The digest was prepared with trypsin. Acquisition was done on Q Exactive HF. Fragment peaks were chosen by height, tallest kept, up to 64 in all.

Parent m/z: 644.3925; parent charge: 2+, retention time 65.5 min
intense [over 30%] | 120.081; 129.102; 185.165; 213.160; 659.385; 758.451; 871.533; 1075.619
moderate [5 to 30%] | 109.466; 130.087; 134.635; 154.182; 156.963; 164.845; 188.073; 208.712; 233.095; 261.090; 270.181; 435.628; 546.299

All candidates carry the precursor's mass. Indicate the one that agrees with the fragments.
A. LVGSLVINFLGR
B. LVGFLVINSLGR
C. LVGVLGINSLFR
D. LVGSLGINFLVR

B, that is, LVGFLVINSLGR. Matches among the b and y ions: 3 for A, 7 for B, 3 for C and 3 for D.

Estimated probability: 0.99
Matched peaks: 546.299 is y5, 659.385 is y6, 758.451 is y7, 871.533 is y8, 1075.619 is y10, 213.160 is b2, 270.181 is b3, 185.165 is a2, 120.081 is imm. F